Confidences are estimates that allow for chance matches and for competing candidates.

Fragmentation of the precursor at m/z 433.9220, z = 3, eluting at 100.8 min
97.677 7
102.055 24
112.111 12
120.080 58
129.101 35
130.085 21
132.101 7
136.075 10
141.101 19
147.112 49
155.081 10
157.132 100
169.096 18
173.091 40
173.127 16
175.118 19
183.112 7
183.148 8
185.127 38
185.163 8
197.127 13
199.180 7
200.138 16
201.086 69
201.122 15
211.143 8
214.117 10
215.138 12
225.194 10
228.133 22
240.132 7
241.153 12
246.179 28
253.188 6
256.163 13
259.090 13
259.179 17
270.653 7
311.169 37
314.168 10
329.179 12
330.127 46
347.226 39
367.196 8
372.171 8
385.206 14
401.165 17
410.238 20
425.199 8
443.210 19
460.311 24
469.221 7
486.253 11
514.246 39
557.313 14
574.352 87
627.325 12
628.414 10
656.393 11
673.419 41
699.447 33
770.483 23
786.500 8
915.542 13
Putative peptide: AIAEQ(deam)LVNLTVK - very high, 99%
Elemental formula: C58H102N14O19
Calculated mass: 1298.7446 Da
Mass error: -0.3 ppm
Intensity explained: 56%
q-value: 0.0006
Order not shown by the fragments: none
Peak annotations:
ion	m/z
a2	157.13
y5	574.35
y1	147.11
internal-AEQ(deam)	330.13
y6	673.42
y3	347.23
b5	514.25
b2	185.13
internal-NLT-H2O	311.17
y1-H2O	129.10
y2	246.18
y4	460.31
immonium E	102.06
y1-NH3	130.09
y11+++	410.24
internal-IAEQ(deam)	443.21
b4	385.21
b3	256.16
y8	915.54
internal-NLT	329.18
b6	627.33
a5	486.25
y6-NH3	656.39
internal-IAE	314.17
y7	786.50
b4-H2O	367.20
internal-EQ(deam)L	372.17

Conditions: Enzyme used for proteolysis: trypsin. Mass spectrometer Q Exactive Plus, fragmentation HCD.